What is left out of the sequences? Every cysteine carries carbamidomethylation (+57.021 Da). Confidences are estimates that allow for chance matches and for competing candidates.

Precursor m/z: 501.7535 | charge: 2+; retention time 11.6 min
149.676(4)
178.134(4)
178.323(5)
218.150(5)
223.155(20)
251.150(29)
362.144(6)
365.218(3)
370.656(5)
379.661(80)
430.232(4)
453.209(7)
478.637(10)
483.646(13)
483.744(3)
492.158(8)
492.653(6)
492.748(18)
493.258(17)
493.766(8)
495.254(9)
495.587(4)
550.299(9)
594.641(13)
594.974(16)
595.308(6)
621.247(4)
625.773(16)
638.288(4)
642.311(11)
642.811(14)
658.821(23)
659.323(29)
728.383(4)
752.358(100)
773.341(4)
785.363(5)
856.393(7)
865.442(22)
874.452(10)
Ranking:
1) HISDGQFAK (prob. 99%)
PTMs: none | Elemental formula: C44H67N13O14 | Theoretical neutral mass: 1001.4930 Da | Mass error: -0.6 ppm | Explained intensity: 40% | Backbone bonds with an ion: 6 of 8 | From protein: Carbamate kinase (arcC, U5NW08) | Residues: 257-265 | Neutral mass: 1001.492 Da | Residues the ladder does not order: S3-D4, G5-Q6
Fragment ions: y7 = 752.358, b2 = 251.150, y8 = 865.442, a2 = 223.155, p-H2O++ = 492.748, y5 = 550.299, b8 = 856.393, b4 = 453.209, b7 = 785.363, y2 = 218.150, b6 = 638.288, y3 = 365.218

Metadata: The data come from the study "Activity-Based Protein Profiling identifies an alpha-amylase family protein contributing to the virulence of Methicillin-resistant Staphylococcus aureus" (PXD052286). The sample was taken from Staphylococcus aureus. Activity-based protein profiling was used to find active retaining glycosidases in methicillin-resistant Staphylococcus aureus as possible drug targets. Live USA300 JE2 cells were labelled with a cocktail of three biotinylated glycosidase probes or with DMSO vehicle, in three biological replicates, and the probe-bound proteins were enriched on streptavidin and identified by LC-MS/MS. Candidate enzymes were then tested by CRISPRi silencing for growth, biofilm formation and virulence. Sample details: strain: USA300 JE2; material: cells; medium: tryptic soy agar with 100 mM MgCl2; time: 24 h growth; extract: streptavidin enrichment of probe-labelled proteins. Proteins were cut into peptides with trypsin. Spectra were acquired by CID fragmentation; the instrument was LTQ Orbitrap.